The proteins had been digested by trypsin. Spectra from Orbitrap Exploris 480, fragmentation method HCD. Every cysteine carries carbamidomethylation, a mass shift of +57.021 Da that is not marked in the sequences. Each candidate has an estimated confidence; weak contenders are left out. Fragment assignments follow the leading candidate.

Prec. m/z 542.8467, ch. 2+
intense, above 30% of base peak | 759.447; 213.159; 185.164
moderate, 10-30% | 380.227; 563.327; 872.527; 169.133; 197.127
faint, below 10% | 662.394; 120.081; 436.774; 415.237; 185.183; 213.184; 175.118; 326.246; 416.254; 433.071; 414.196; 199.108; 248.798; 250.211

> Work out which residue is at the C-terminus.
R, that is, arginine.

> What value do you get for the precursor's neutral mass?
1083.679 Da, the result of (m/z minus 1.00728) times 2.

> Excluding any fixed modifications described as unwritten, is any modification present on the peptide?
No, nothing to report.

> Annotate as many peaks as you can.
{"y1 +R": 175.12, "y4 +ALG": 416.25, "y5 +F": 563.33, "y6 +V": 662.39, "y7 +P": 759.45, "y7++": 380.23, "y8 +I": 872.53, "b2 +VI": 213.16, "a2": 185.16, "int(PV-CO)": 169.13, "int(PV)": 197.13, "F immonium": 120.08}

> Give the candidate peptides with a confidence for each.
VIIPVFALGR [high, 99%]

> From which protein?
Integrator complex subunit 11 (ints-11, Q9U3K2), residues 240 to 249.

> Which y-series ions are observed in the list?
y1, y4, y5, y6, y7 and y8.

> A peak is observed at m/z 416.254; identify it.
The peak at m/z 416.254 comes from y4, that is, the last 4 residues (ALGR), charge 1+.

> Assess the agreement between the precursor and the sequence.
m/z calculated: 542.8475. Resulting error: -1.5 ppm.